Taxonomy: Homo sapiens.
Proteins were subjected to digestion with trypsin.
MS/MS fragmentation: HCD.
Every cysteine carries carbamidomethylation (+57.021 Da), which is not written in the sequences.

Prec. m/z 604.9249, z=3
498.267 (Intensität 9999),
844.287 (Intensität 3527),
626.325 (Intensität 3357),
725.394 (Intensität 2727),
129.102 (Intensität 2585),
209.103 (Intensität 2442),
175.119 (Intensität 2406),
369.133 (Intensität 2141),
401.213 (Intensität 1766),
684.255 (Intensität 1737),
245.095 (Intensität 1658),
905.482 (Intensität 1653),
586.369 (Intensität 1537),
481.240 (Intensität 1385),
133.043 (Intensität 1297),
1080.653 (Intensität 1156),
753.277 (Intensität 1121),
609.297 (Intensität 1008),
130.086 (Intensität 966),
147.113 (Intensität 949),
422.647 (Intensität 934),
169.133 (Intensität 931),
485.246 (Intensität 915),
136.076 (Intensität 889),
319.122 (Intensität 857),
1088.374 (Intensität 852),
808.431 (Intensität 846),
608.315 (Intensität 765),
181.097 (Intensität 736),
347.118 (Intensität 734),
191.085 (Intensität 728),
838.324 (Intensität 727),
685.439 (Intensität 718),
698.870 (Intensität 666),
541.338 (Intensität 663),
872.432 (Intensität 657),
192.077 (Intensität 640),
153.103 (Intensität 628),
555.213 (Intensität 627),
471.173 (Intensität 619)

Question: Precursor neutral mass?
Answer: 1811.753 Da; that is (m/z − 1.00728) times 3.

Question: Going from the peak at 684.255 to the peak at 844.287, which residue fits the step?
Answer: gap=160.032; residue=cysteine (C) with carbamidomethylation; residue mass=160.031

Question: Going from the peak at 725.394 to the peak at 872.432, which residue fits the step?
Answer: Gap: 147.038 | Match: methionine (M) with oxidation | Residue mass: 147.035

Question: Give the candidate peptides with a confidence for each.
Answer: AHCWECPM[Oxidation]VQPPER - almost certain

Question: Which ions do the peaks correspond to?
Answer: 133.043 = imm(C(cam)) | 175.119 = y1+ | 209.103 = b2+ | 245.095 = internal PM[Oxidation] | 319.122 = internal CW-CO | 347.118 = internal CW | 369.133 = b3+ | 401.213 = y3+ | 422.647 = b6++ | 471.173 = b7++ | 481.240 = y4-NH3+ | 485.246 = y8++ | 498.267 = y4+ | 555.213 = b4+ | 608.315 = y5-H2O+ | 609.297 = y5-NH3+ | 626.325 = y5+ | 684.255 = b5+ | 725.394 = y6+ | 808.431 = y7-CH4SO+ | 844.287 = b6+ | 872.432 = y7+ | 905.482 = y8-CH4SO+ | 1088.374 = b8+

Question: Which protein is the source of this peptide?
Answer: Meiotic recombination protein REC8 homolog (REC8, O95072), residues 327 to 340.